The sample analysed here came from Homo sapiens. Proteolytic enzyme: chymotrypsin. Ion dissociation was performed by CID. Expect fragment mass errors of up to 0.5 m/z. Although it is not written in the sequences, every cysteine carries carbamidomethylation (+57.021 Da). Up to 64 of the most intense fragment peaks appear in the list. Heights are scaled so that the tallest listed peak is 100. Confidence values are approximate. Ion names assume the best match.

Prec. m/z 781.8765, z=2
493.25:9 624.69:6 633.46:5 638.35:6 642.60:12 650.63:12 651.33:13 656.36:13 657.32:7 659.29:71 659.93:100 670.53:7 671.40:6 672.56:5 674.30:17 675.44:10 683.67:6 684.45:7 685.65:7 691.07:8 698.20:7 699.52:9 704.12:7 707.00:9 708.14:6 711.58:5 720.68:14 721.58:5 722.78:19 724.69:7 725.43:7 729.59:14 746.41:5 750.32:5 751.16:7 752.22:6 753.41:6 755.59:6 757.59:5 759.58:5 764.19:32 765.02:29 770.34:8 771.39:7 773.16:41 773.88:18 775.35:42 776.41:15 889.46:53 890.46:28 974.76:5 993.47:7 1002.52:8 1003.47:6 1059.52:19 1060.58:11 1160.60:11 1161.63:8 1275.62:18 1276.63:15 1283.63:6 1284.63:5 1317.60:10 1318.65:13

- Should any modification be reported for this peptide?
  Nope.

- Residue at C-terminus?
  Residue: serine (S).

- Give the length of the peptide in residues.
  It contains 14 residues.

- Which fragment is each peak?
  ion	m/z
y8	889.46
y7	775.35
parent-H2O++	773.16
y8 iso1	890.46
y10	1059.52
y12	1275.62
b6	674.30
y7 iso1	776.41
y12 iso1	1276.63
b13++	729.59
b6-H2O	656.36
y11	1160.60
y10 iso1	1060.58
b6 iso1	675.44
y9	1002.52
y11 iso1	1161.63
b7-H2O	770.34
b11	1283.63
y12++	638.35
y9 iso1	1003.47
b11 iso1	1284.63

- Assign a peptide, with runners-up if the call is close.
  {"WTDTGINPRIESSS": "high, 99%"}

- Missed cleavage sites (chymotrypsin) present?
  The enzyme failed to cut after W1, giving a count of 1.

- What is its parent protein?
  Pro-epidermal growth factor (EGF, P01133), residues 614 to 627.

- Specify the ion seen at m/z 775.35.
  mz=775.35; ion=y7; description=the last 7 residues (PRIESSS), charge 1+

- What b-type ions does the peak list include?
  b6, b11 and b13.